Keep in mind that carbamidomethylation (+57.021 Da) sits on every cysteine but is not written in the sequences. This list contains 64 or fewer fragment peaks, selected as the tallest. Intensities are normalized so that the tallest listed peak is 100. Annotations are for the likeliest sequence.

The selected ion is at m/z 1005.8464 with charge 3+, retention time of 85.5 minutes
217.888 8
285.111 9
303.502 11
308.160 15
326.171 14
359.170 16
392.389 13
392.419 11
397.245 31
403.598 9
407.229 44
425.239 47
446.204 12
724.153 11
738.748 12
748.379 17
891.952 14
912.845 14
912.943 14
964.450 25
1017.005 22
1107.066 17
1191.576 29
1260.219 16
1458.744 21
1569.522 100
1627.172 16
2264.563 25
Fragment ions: 748.38 y7; 964.45 y9; 1191.58 y11; 1458.74 y14; 1017.01 y20^2; 326.17 b3; 425.24 b4; 308.16 b3-18; 407.23 b4-18; 397.25 a4; 359.17 PFN internal; 446.20 SPFN internal
Call: [Gln->pyro-Glu]-QITVISPFNPPGPPEGPINISEVQMGASR
ID confidence: highly likely, 90%
Mods: cyclisation to pyroglutamate on the N-terminus
Calculated mass: 3014.5172 Da
Bonds covered: 7 of 28
Source protein: Titin (A0A5K4F423)
Location: 4080-4108
Measured neutral mass: 3014.517 Da

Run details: Species sampled: Schistosoma mansoni. Experimental condition: material: esophageal fragment; time: adult, 45 days after mouse infection. Peptides were produced with trypsin as the protease.